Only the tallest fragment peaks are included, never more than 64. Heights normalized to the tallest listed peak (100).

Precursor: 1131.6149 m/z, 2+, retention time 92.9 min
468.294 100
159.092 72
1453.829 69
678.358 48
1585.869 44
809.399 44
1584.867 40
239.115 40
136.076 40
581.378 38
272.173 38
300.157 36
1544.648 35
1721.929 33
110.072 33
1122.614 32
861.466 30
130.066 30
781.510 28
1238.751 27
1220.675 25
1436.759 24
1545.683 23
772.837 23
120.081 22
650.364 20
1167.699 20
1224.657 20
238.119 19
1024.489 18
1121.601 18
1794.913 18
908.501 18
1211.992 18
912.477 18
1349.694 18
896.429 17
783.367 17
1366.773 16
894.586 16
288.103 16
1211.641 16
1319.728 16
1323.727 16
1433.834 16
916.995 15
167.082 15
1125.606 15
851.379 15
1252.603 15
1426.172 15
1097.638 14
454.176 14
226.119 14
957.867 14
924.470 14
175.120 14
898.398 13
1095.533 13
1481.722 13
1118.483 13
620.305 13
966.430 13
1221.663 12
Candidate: LGEIQHMSQAC[Carbamidomethyl]LLSLLPVPR (0.99)
Formula: C99H168N28O28S2; Monoisotopic mass: 2261.2024 Da; Error: +5.7 ppm; Protein: Cip1-interacting zinc finger protein (CIZ1, Q9ULV3); Precursor neutral mass: 2261.215 Da
What each peak is: 110.072: imm H | 175.120: y1 | 272.173: y2 | 300.157: b3 | 468.294: y4 | 581.378: y5 | 650.364: a6 | 678.358: b6 | 809.399: b7 | 861.466: y15++ | 894.586: y8 | 896.429: b8 | 916.995: y16-NH3++ | 1024.489: b9 | 1095.533: b10 | 1122.614: prec-H2O++ | 1167.699: y10 | 1238.751: y11 | 1366.773: y12 | 1453.829: y13 | 1481.722: b13 | 1584.867: y14 | 1585.869: y14 13C | 1721.929: y15 | 1794.913: b16

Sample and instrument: Source species: Homo sapiens. Digested with trypsin. Fragmentation: HCD.